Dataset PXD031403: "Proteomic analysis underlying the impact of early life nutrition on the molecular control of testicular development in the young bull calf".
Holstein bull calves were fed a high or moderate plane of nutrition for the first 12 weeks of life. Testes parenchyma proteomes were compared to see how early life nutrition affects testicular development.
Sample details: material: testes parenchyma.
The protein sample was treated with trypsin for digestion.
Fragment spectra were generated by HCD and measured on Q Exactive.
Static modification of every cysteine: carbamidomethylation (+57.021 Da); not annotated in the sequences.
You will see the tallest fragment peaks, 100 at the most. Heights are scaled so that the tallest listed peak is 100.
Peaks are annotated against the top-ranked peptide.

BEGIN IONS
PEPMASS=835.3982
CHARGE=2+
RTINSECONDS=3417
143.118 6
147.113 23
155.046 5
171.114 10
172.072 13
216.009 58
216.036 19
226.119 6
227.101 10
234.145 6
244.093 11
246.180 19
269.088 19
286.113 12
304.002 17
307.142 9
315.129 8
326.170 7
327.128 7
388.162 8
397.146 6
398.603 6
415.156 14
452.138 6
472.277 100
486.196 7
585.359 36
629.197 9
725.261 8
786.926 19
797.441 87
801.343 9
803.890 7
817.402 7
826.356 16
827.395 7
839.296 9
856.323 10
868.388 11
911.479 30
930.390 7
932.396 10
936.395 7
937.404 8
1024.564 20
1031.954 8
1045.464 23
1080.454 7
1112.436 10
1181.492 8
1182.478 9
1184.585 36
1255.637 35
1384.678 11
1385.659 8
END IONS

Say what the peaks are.
y1 +K at 147.113, y2 +V at 246.180, y4 +PE at 472.277, y5 +L at 585.359, y7 +PD at 797.441, y8 +N at 911.479, y9 +L at 1024.564, y10 +C at 1184.585, y11 +A at 1255.637, y12 +E at 1384.678, b2 +NG at 172.072, b3 +N at 286.113, b4 +E at 415.156, b5 +A at 486.196, b2-NH3 at 155.046, b3-NH3 at 269.088, b4-H2O at 397.146, b6-NH3 at 629.197, b8-NH3 at 856.323, b11-NH3 at 1181.492, internal-PE at 227.101, internal-NE at 244.093, internal-NEA at 315.129, internal-PDL at 326.170, internal-NPD at 327.128, internal-CLN at 388.162

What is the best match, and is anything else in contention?
NGNEACLNPDLPEVK [near certain]

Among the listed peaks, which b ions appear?
b2, b3, b4 and b5.